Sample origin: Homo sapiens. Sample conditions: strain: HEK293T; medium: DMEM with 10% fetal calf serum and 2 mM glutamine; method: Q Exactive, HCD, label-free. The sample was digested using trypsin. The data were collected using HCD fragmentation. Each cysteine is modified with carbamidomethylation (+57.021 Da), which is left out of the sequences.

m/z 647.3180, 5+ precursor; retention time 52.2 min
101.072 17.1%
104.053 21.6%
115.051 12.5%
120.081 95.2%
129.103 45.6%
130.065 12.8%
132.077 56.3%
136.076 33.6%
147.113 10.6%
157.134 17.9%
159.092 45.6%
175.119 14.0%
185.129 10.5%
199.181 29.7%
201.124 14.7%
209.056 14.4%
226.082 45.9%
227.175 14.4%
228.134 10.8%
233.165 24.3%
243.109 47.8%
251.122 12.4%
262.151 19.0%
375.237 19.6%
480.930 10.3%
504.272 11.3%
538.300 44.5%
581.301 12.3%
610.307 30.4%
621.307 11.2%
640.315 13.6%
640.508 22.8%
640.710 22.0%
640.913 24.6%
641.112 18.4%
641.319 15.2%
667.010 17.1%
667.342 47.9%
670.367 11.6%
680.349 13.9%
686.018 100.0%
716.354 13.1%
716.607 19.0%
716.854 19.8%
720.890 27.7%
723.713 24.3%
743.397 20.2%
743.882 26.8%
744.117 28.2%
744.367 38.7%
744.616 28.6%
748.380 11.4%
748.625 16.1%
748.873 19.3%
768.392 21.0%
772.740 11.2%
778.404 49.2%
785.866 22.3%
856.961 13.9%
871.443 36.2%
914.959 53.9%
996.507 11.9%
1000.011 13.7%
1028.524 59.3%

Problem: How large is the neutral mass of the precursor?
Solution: With 1.00728 as the proton mass, (m/z − 1.00728) × 5 = 3231.554 Da.

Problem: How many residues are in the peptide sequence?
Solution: It contains 28 residues.

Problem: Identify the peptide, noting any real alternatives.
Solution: NQQDDGKMFIGGLSWDTSKKDLTEYLSR
Confidence: 0.99

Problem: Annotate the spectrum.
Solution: {"101.072": "immonium Q", "104.053": "immonium M", "115.051": "internal GG", "120.081": "immonium F", "136.076": "immonium Y", "159.092": "immonium W", "175.119": "y(1)", "201.124": "internal LS", "226.082": "b(2)-NH3", "228.134": "internal IGG", "243.109": "b(2)", "262.151": "y(2)", "375.237": "y(3)", "480.930": "y(12)+++", "538.300": "y(4)", "581.301": "y(14)+++", "610.307": "y(15)+++", "667.010": "y(17)+++", "667.342": "y(5)", "670.367": "y(11)++", "686.018": "y(18)+++", "720.890": "y(12)++", "723.713": "y(19)+++", "768.392": "y(6)", "772.740": "y(20)+++", "778.404": "y(13)++", "871.443": "y(14)++", "914.959": "y(15)++", "996.507": "y(8)", "1000.011": "y(17)++", "1028.524": "y(18)++"}

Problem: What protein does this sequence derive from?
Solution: Heterogeneous nuclear ribonucleoprotein D-like (HNRNPDL, O14979), residues 143 to 170.

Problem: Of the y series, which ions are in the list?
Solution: y1, y2, y3, y4, y5, y6, y8, y11, y12, y13, y14, y15, y17, y18, y19 and y20.